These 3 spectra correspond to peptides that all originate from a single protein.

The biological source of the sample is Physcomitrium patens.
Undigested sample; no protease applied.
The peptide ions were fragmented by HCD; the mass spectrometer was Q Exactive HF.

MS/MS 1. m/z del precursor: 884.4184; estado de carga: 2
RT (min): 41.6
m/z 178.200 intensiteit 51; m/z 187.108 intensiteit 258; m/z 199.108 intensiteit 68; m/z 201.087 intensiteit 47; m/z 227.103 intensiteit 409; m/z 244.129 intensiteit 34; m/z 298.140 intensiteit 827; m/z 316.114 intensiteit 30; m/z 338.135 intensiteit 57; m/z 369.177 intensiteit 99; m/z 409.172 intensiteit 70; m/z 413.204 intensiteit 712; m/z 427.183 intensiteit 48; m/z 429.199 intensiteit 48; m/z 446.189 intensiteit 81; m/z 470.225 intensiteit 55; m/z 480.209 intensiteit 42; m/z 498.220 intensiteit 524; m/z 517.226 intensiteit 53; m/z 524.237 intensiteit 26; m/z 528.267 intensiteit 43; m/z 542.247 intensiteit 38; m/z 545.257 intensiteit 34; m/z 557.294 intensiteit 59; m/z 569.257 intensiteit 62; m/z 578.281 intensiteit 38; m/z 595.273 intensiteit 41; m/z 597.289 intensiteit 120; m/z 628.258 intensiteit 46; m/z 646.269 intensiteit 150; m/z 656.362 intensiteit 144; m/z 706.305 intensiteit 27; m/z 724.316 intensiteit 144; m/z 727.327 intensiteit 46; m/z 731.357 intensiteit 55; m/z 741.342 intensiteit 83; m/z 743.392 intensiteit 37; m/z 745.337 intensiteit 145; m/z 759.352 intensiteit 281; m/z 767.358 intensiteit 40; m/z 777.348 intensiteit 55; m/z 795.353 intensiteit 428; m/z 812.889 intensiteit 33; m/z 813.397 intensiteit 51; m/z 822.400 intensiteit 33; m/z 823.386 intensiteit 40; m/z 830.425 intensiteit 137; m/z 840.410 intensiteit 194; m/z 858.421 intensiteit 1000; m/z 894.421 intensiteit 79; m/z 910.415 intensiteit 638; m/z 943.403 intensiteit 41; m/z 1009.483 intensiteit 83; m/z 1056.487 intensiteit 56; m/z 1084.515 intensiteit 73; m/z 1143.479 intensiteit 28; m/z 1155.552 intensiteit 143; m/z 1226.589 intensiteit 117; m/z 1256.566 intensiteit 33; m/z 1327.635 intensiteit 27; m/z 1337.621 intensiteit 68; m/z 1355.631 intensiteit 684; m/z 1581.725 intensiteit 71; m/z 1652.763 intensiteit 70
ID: DSKDAEIVPEAAEPEAP - high
Annotation: 858.42 b8 | 298.14 y3-H2O | 413.20 y4 | 1355.63 b13 | 910.42 y9 | 498.22 int(PEAAE) | 795.35 y8-H2O | 227.10 int(PE) | 759.35 b7 | 187.11 y2 | 840.41 b8-H2O | 646.27 b6 | 1155.55 b11 | 830.43 a8 | 1226.59 b12 | 369.18 int(PEAA) | 1009.48 y10 | 741.34 b7-H2O | 446.19 b4 | 1084.52 b10 | 1581.73 b15 | 1652.76 b16 | 1337.62 b13-H2O | 199.11 int(PE-CO) | 731.36 a7 | 517.23 b5 | 427.18 int(AEPE) | 429.20 int(DAEI) | 201.09 int(AE) | 628.26 b6-H2O | 595.27 y6-H2O | 578.28 b11 2+ | 542.25 y5 | 244.13 int(KD) | 316.11 int(DAE) | 1327.64 a13 | 524.24 y5-H2O

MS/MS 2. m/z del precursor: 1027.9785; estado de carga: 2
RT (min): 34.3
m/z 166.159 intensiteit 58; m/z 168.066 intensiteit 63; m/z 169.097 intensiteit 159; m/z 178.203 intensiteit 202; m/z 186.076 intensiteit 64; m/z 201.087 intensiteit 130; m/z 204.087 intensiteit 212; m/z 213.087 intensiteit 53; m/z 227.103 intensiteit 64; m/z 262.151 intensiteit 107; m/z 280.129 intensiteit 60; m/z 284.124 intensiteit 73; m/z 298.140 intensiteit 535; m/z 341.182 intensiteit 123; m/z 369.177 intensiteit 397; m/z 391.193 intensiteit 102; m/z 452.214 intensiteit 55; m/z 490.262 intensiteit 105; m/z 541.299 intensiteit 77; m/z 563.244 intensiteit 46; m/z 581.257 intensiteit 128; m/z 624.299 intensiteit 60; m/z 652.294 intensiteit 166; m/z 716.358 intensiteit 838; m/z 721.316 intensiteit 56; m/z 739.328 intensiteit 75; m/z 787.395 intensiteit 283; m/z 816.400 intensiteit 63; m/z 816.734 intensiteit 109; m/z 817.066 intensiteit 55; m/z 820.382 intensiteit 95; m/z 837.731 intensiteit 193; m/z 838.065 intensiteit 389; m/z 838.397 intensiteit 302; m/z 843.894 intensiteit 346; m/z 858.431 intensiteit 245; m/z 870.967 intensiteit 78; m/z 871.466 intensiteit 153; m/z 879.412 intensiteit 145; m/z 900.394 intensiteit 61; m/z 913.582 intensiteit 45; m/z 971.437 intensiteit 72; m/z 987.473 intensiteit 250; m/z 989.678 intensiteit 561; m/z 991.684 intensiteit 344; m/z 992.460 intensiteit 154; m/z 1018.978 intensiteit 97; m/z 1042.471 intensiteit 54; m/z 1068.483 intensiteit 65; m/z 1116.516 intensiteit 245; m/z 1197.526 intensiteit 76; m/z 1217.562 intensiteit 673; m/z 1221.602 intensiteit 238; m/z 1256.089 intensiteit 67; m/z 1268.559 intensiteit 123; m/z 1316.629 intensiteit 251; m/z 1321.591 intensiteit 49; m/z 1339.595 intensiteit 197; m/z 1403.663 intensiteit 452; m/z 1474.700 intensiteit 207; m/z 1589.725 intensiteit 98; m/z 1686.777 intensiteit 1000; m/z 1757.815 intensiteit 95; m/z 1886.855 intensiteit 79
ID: APEAPDASVTEEAAPEVESR - high
Annotation: 1686.78 y16 | 716.36 y6 | 1217.56 y11 | 298.14 b3 | 1403.66 y13 | 369.18 b4 | 843.89 y16 2+ | 838.40 b9 | 787.40 y7 | 1316.63 y12 | 987.47 y9 | 1116.52 y10 | 858.43 y8 | 1474.70 y14 | 1339.60 b14 | 652.29 b7 | 169.10 b2 | 992.46 y19 2+ | 879.41 y17 2+ | 201.09 int(EA) | 581.26 b6 | 1268.56 b13 | 341.18 a4 | 262.15 y2 | 490.26 y4 | 391.19 y3 | 1589.73 y15 | 1018.98 precursor-H2O 2+ | 1757.82 y17 | 820.38 b9-H2O | 1886.86 y18 | 1197.53 b12 | 739.33 b8 | 284.12 int(APD) | 1068.48 b11 | 227.10 int(PE) | 280.13 b3-H2O | 624.30 a7 | 721.32 b8-H2O | 213.09 int(PD) | 1321.59 b14-H2O | 563.24 b6-H2O

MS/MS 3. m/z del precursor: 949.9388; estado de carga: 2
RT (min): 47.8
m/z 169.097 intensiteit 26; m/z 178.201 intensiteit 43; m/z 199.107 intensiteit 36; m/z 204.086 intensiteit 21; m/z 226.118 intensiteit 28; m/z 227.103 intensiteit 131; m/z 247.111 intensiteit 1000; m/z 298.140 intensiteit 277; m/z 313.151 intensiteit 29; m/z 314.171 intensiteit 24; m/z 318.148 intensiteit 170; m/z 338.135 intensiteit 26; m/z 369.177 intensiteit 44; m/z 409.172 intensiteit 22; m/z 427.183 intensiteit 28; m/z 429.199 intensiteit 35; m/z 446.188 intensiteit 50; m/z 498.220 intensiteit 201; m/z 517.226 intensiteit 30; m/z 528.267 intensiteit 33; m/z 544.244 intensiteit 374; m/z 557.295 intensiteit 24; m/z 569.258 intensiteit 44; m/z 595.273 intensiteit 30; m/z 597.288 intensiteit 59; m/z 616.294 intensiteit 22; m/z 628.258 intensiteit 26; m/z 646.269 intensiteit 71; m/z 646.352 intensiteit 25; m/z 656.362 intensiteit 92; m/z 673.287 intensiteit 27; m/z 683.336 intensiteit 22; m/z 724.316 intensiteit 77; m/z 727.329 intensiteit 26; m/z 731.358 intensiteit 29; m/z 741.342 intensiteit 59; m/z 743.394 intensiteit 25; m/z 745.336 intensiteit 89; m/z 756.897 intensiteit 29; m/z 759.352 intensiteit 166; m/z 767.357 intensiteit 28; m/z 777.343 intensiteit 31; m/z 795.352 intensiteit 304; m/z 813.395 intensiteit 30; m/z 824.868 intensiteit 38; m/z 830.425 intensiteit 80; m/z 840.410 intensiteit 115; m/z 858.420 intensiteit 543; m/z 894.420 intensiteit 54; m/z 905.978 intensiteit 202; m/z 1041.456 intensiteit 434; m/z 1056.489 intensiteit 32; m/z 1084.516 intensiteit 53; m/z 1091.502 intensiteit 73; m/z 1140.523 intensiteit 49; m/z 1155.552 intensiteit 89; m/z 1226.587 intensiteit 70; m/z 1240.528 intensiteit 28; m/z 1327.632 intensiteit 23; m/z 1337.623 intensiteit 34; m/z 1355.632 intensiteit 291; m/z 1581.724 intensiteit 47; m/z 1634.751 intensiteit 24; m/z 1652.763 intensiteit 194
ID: DSKDAEIVPEAAEPEAPM - high
Annotation: 247.11 y2 | 858.42 b8 | 1041.46 y10 | 544.24 y5 | 1355.63 b13 | 298.14 int(PEA) | 498.22 int(PEAAE) | 1652.76 b16 | 318.15 y3 | 759.35 b7 | 227.10 int(PE) | 840.41 b8-H2O | 1155.55 b11 | 830.43 a8 | 646.27 b6 | 1226.59 b12 | 741.34 b7-H2O | 1084.52 b10 | 446.19 b4 | 1140.52 y11 | 1581.72 b15 | 369.18 int(PEAA) | 199.11 int(PE-CO) | 429.20 int(DAEI) | 1337.62 b13-H2O | 595.27 int(PEAAEP) | 517.23 b5 | 731.36 a7 | 313.15 b3-H2O | 427.18 int(AEPE) | 673.29 y6 | 169.10 int(AP) | 628.26 b6-H2O | 1634.75 b16-H2O | 314.17 int(AEI) | 1327.63 a13

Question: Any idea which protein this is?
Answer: Uncharacterized protein (LOC112274277, A0A2K1IR35).